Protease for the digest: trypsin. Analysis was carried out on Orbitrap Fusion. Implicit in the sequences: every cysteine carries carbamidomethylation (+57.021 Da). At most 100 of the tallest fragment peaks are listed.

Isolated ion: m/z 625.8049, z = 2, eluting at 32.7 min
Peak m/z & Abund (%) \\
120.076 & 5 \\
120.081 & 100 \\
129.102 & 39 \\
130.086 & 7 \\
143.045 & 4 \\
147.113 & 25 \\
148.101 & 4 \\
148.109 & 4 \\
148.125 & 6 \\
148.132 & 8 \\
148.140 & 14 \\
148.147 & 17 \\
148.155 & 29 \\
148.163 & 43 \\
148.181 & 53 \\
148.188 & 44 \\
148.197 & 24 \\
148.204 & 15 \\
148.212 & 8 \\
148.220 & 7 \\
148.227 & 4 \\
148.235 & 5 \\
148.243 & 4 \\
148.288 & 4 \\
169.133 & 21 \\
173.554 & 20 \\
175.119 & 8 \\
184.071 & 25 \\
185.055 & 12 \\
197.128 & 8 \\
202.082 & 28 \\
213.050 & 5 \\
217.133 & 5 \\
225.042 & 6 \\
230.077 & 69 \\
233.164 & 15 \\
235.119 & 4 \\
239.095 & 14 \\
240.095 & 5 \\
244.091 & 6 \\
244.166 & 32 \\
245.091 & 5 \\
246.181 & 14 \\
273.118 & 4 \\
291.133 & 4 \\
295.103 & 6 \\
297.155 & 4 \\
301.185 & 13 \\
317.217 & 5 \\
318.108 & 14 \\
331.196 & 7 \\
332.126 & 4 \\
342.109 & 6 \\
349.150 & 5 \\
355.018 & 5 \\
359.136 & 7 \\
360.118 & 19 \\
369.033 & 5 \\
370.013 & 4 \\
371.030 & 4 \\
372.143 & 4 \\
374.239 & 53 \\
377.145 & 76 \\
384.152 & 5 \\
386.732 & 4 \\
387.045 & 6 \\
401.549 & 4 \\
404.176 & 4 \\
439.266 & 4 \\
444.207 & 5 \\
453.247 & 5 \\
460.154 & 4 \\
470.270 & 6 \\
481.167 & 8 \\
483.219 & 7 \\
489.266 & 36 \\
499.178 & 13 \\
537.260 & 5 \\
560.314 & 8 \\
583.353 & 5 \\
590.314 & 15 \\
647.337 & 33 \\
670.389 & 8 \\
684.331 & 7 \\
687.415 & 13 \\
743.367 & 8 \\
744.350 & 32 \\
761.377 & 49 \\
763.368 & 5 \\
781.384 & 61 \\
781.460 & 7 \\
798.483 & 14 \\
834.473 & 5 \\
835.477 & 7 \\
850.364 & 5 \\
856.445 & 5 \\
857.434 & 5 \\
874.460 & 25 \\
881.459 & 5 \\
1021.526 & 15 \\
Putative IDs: {"NDFLNGTN(deam)GAVK": 0.99}
Precursor mass error: +1.1 ppm
Bonds covered: 10 of 11
Neutral mass: 1249.595 Da
Ions assigned:
imm. F	120.08
y1-H2O+	129.10
y1-NH3+	130.09
y1+	147.11
a2+	202.08
b2-NH3+	213.05
b2+	230.08
int. N(deam)GA	244.09
y2+	246.18
int. NGT	273.12
y3+	317.22
a3+	349.15
b3-H2O+	359.14
b3-NH3+	360.12
y4+	374.24
b3+	377.15
y5+	489.27
y6+	590.31
y7+	647.34
y8-H2O+	743.37
y8-NH3+	744.35
y8+	761.38
y9-H2O+	856.45
y9-NH3+	857.43
y9+	874.46
y10+	1021.53